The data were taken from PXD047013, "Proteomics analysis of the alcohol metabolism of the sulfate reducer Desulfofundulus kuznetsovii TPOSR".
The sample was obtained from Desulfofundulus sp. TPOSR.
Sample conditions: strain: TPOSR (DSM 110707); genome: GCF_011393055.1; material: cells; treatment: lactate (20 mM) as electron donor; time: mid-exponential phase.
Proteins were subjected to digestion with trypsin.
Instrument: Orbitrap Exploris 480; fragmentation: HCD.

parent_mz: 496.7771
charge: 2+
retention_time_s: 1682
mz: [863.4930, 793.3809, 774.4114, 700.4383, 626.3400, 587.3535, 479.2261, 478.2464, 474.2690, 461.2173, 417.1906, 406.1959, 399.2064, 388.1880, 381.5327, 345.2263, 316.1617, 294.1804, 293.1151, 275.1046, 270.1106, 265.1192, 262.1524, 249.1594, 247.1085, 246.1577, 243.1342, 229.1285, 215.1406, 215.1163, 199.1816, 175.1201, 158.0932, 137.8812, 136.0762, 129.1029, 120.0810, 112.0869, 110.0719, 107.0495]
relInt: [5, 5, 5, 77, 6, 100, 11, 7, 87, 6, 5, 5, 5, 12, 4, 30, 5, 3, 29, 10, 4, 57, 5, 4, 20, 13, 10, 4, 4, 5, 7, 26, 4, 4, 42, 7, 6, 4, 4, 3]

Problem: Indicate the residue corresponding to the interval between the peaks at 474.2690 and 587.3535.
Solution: For a gap of 113.0845, the match is leucine or isoleucine (L/I), with residue mass 113.0841.

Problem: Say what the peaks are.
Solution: 587.3535 y5 | 474.2690 y4 | 700.4383 y6 | 265.1192 a2 | 136.0762 Imm-Y | 345.2263 y3 | 293.1151 b2 | 175.1201 y1 | 246.1577 y2 | 388.1880 b3-H2O | 275.1046 b2-H2O | 243.1342 int. LE | 863.4930 y7 | 406.1959 b3 | 229.1285 y2-NH3 | 112.0869 Imm-R-NH3 | 158.0932 y1-NH3 | 215.1406 int. LE-CO | 294.1804 y5++

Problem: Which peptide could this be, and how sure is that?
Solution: EYLLEVAR - 99%

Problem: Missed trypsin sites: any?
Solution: No missed cleavages.

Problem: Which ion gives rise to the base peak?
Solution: The identity of the m/z 587.3535 peak is y5: the last 5 residues (LEVAR), charge 1+.

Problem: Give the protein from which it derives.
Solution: Sensor_kinase_SpoOB-type, alpha-helical domain (SAMN02745219_01478, A0A1M6FIA0, Desulfofundulus thermosubterraneus), residues 38 to 45.

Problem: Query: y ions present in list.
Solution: y1, y2, y3, y4, y5, y6 and y7.